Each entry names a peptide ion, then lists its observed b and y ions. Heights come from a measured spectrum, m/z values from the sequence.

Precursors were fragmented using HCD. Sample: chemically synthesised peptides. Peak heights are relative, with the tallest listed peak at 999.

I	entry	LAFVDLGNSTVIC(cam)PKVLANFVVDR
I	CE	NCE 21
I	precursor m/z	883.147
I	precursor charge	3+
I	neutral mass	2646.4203
              peak_mz    Relative intensity            assignment
              995.033                   999               y18(2+)
             1109.089                   744               y20(2+)
              332.197                   494                    b3
             1051.575                   340               y19(2+)
              659.376                   340                    b6
              546.292                   323                    b5
              431.265                   293                    b4
              966.522                   278               y17(2+)
             1158.623                   273               y21(2+)
              709.385                   230               y12(2+)
              185.128                   208                    b2
              909.501                   182               y16(2+)
             1232.157                   115               y22(2+)
              865.985                   112               y15(2+)
              629.369                   103               y11(2+)
              716.398                    87                    b7
              765.927                    65               y13(2+)
              175.119                    42                    y1
             1230.673                    42                   b12
              820.431                    39                    y7
             1117.589                    39                   b11
              318.179                    30                y5(2+)

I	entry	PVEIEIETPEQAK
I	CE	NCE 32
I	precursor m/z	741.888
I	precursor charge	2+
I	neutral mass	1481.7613
              peak_mz    Relative intensity            assignment
              326.171                   999                    b3
              572.304                   734                    y5
              197.128                   618                    b2
             1044.521                   545                    y9
             1286.647                   444                   y11
              802.394                   435                    y7
              915.478                   430                    y8
              673.352                   330                    y6
             1157.605                   313                   y10
              568.298                   274                    b5
              439.255                   250                    b4
              681.382                    85                    b6
              346.208                    74                    y3
              218.150                    70                    y2
              147.113                    68                    y1
             1385.716                    64                   y12
              911.472                    40                    b8
              810.424                    23                    b7
             1336.663                    16                   b12

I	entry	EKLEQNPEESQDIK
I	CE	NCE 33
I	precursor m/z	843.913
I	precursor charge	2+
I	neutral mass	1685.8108
              peak_mz    Relative intensity            assignment
              945.452                   999                    y8
              260.197                   435                    y2
             1059.495                   384                    y9
              371.229                   355                    b3
              590.314                   292                    y5
             1316.596                   280                   y11
              147.113                   257                    y1
             1429.681                   240                   y12
             1427.629                   181                   b12
             1187.554                   166                   y10
              719.357                   166                    y6
              258.145                   163                    b2
              742.373                   156                    b6
              500.271                   125                    b4
              375.224                   115                    y3
              779.391                    88               y13(2+)
              628.330                    77                    b5
              503.282                    72                    y4
             1097.511                    72                    b9
              848.400                    58                    y7
              968.468                    49                    b8
             1540.713                    30                   b13
             1312.602                    29                   b11
              714.318                    26               b12(2+)
             1184.543                    25                   b10
              839.426                    19                    b7
              594.281                    19               y10(2+)
              473.230                    19                y8(2+)
              592.775                     8               b10(2+)
              715.344                     8               y12(2+)

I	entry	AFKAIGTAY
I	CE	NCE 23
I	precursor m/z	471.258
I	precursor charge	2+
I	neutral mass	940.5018
              peak_mz    Relative intensity            assignment
              182.081                   999                    y1
              760.435                   588                    b8
              723.404                   495                    y7
              253.118                   327                    y2
              689.398                   257                    b7
              531.329                   249                    b5
              219.113                   119                    b2
              411.187                   107                    y4
              418.245                    98                    b4
              870.472                    61                    y8
              588.350                    51                    b6
              380.721                    43                b8(2+)
              595.309                    36                    y6
              435.740                    34                y8(2+)
              345.203                    27                b7(2+)
              347.208                    27                    b3
              354.166                    22                    y3

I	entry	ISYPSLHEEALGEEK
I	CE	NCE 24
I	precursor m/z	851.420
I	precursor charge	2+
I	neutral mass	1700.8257
              peak_mz    Relative intensity            assignment
              669.830                   999               y12(2+)
              751.362                   512               y13(2+)
             1338.654                   247                   y12
              794.878                   199               y14(2+)
             1041.485                   175                    y9
              276.155                    87                    y2
              904.426                    84                    y8
              462.219                    70                    y4
             1241.601                    70                   y11
             1426.685                    59                   b13
             1240.621                    49                   b11
              646.341                    40                    y6
              775.383                    37                    y7
              798.414                    37                    b7
              147.113                    36                    y1
              201.123                    34                    b2
             1127.537                    34                   b10
              575.304                    31                    y5
             1056.500                    26                    b9
             1154.569                    25                   y10
             1555.728                    25                   b14
              364.187                    21                    b3
              621.304                    18               y11(2+)
              927.457                    18                    b8
             1501.717                    17                   y13
              778.367                    16               b14(2+)
              661.356                    16                    b6
              577.788                    16               y10(2+)
              461.239                    15                    b4
              405.198                    11                    y3
              521.246                    11                y9(2+)
              548.271                    11                    b5
             1297.642                    10                   b12
              564.272                    10               b10(2+)
             1588.749                     5                   y14
              713.846                     4               b13(2+)

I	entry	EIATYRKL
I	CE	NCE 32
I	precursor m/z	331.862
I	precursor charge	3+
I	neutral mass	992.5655
              peak_mz    Relative intensity            assignment
              579.361                   999                    y4
              680.409                   547                    y5
              340.708                   383                y5(2+)
              416.298                   241                    y3
              376.227                   150                y6(2+)
              132.102                   131                    y1
              290.184                   111                y4(2+)
              751.446                   102                    y6
              260.197                   101                    y2
              243.134                    25                    b2

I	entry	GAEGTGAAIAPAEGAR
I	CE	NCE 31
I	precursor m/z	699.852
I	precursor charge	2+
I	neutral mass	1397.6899
              peak_mz    Relative intensity            assignment
              671.341                   999               y15(2+)
              671.347                   999                    y7
              600.310                   796                    y6
              855.468                   640                    y9
              784.431                   617                    y8
              983.527                   504                   y11
              926.505                   213                   y10
              303.178                   123                    y3
             1141.596                    96                   y13
              129.066                    82                    b2
             1084.575                    79                   y12
              615.273                    78                    b8
              416.178                    76                    b5
              258.108                    68                    b3
              175.119                    54                    y1
              544.236                    43                    b7
              315.130                    41                    b4
              728.357                    36                    b9
              503.257                    26                    y5
              432.220                    26                    y4
              473.199                    20                    b6
              799.394                    19                   b10
             1270.639                     8                   y14

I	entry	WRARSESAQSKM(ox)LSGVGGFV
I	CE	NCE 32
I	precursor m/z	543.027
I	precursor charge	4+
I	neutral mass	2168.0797
              peak_mz    Relative intensity            assignment
              118.086                   999                    y1
              635.651                   351               b18(3+)
              265.155                   312                    y2
              564.614                   296               b15(3+)
              644.331                   156               b11(2+)
              545.607                   145               b14(3+)
              536.768                   145                b9(2+)
              580.284                   126               b10(2+)
              952.973                   119               b18(2+)
              717.849                   109               b12(2+)
              774.391                    93               b13(2+)
              684.674                    88               b19(3+)
              817.907                    84               b14(2+)
              622.320                    80                    y7
              597.637                    66               b16(3+)
              516.596                    51               b13(3+)
              329.183                    46                b5(2+)
              478.902                    46               b12(3+)